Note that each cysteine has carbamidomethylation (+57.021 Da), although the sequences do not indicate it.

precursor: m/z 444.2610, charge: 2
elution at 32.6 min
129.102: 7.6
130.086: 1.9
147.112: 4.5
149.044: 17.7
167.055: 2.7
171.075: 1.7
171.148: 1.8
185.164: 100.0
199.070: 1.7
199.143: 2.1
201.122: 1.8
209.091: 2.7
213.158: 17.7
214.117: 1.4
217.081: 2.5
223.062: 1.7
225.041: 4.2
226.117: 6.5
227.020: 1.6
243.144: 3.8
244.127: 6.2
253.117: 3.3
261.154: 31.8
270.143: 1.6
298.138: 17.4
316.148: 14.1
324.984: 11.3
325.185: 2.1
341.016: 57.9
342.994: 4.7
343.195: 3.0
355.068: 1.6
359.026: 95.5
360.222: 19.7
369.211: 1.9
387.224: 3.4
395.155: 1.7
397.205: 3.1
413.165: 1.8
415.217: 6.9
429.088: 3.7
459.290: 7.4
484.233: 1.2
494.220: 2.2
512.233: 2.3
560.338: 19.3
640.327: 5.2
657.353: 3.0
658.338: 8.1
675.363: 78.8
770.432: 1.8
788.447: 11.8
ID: VLN[Deamidated]TVVNK
How sure: very strong
Mods: deamidation on N3 | Mass error: -5.6 ppm | Share of listed intensity explained: 61% | Backbone bonds with an ion: 7 of 7 | Protein match: Calpain-3 (CAPN3, P20807) | Organism: Homo sapiens | Order taken from the database: none
Interpreted peaks:
m/z 129.102: y1-H2O
m/z 130.086: y1-NH3
m/z 147.112: y1
m/z 171.148: int(VV-CO)
m/z 185.164: a2
m/z 199.070: int(N[Deamidated]T-H2O)
m/z 199.143: int(VV)
m/z 201.122: int(TV)
m/z 213.158: b2
m/z 214.117: int(VN)
m/z 217.081: int(N[Deamidated]T)
m/z 243.144: y2-H2O
m/z 244.127: y2-NH3
m/z 261.154: y2
m/z 298.138: int(N[Deamidated]TV-H2O)
m/z 316.148: int(N[Deamidated]TV)
m/z 343.195: y3-NH3
m/z 360.222: y3
m/z 415.217: int(N[Deamidated]TVV)
m/z 459.290: y4
m/z 560.338: y5
m/z 657.353: y6-H2O
m/z 658.338: y6-NH3
m/z 675.363: y6
m/z 770.432: y7-H2O
m/z 788.447: y7

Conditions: Organism: Homo sapiens. For digestion, trypsin was used. Note that fragmentation was by HCD.